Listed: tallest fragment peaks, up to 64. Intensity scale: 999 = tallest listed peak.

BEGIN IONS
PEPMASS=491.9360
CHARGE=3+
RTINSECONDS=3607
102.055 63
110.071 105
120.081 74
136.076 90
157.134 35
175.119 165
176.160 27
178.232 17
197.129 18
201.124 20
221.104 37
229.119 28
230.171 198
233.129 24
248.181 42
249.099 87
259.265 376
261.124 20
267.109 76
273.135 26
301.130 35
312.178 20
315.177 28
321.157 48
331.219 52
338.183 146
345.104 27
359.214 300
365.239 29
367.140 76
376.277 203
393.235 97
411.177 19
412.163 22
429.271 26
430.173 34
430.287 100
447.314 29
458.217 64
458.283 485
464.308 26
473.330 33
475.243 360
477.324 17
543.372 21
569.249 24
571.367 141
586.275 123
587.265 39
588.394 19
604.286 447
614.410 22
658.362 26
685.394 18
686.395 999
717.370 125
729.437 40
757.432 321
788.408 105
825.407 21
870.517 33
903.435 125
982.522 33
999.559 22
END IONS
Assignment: [+229.1629]-EVIDAIEHYR
Match confidence: 99%
Elemental formula: C63[13C]4H105N16[15N]O20 | Calculated monoisotopic mass: 1472.7826 Da | Error: +2.4 ppm | Share of listed intensity explained: 77% | Bond coverage: 9 of 9 | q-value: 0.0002 | Source protein: Uncharacterized protein YqeH (yqeH, P54453) | Position in protein: 148-157 | Taxon: Bacillus subtilis | Observed mass: 1472.786 Da | Order not fixed by the main ion series: none
Fragment assignments: imm(E) at 102.055, imm(H) at 110.071, imm(Y) at 136.076, y1 at 175.119, int. ID-CO at 201.124, int. ID at 229.119, intact tag at 230.171, int. EH-H2O at 249.099, int. EH at 267.109, int. HY-CO at 273.135, int. HY at 301.130, y2-NH3 at 321.157, a1 at 331.219, y2 at 338.183, b1 at 359.214, int. EHY-H2O at 412.163, int. EHY at 430.173, a2 at 430.287, y3-NH3 at 458.217, b2 at 458.283, y3 at 475.243, a3 at 543.372, b3 at 571.367, y4-H2O at 586.275, y4-NH3 at 587.265, y4 at 604.286, b4 at 686.395, y5 at 717.370, a5 at 729.437, b5 at 757.432, y6 at 788.408, b6 at 870.517, y7 at 903.435, b7 at 999.559

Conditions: Organism(s): Bacillus subtilis PY79. Proteins were subjected to digestion with trypsin. The spectra were recorded on Orbitrap Fusion.